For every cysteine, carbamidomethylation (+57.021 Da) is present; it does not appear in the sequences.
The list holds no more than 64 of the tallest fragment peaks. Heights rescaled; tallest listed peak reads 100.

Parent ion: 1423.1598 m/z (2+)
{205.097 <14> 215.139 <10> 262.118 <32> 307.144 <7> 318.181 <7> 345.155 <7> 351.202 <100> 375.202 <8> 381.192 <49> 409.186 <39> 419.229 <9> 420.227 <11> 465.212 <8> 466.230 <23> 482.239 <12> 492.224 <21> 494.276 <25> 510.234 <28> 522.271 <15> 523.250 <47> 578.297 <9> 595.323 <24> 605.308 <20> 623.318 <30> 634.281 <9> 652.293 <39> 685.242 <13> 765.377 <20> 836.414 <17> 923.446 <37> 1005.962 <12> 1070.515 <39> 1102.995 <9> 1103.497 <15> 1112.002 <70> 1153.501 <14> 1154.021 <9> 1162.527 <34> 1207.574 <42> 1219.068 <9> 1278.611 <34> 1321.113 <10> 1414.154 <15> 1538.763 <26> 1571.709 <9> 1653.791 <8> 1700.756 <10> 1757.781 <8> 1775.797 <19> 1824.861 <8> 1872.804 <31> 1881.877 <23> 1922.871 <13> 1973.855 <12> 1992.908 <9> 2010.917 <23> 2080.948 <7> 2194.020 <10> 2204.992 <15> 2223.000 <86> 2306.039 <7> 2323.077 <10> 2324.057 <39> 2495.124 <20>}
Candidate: GFGFITPDEGGNDLFAHFSAIEGN[Deamidated]GFK
How sure: firm, 99%
Modifications: deamidation on N24
Elemental formula: C131H181N31O41
Precursor mass error: +0.7 ppm
Share of listed intensity explained: 85%
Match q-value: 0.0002
From protein: Cold shock-like protein CspA (H16_B2205, Q0JZ37)
Organism: Cupriavidus necator
Identified fragments:
- y3, 351.202
- y4, 466.230
- y5, 523.250
- y6, 652.293
- y7, 765.377
- y8, 836.414
- y9, 923.446
- y10, 1070.515
- y11, 1207.574
- y12, 1278.611
- y14, 1538.763
- y15, 1653.791
- y17, 1824.861
- y18, 1881.877
- y19, 2010.917
- y19(2+), 1005.962
- y21, 2223.000
- y21(2+), 1112.002
- y22, 2324.057
- y22(2+), 1162.527
- y23(2+), 1219.068
- y25(2+), 1321.113
- b2, 205.097
- b3, 262.118
- b4, 409.186
- b5, 522.271
- b6, 623.318
- b17, 1775.797
- b18, 1922.871
- b20, 2080.948
- b21, 2194.020
- b22, 2323.077
- b24, 2495.124
- y6-18, 634.281
- y21-18, 2204.992
- y21-18(2+), 1102.995
- y21-17(2+), 1103.497
- y22-17(2+), 1154.021
- b6-18, 605.308
- b17-18, 1757.781
- b22-17, 2306.039
- a4, 381.192
- a5, 494.276
- a6, 595.323
- parent-18(2+), 1414.154
- int(IT), 215.139
- int(GFI), 318.181
- int(GFIT), 419.229

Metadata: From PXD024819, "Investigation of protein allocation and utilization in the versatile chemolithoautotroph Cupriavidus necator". The sample is from Cupriavidus necator H16. Recorded for this sample: strain: H16 (DSM 428); genome: GCA_000009285.2; material: whole cells; setting: chemostat steady state; medium: minimal medium, ammonium limitation (fructose carbon source); dilution rate: 0.20 per hour. Enzymatic digestion was performed using trypsin. Setup: Q Exactive HF, HCD.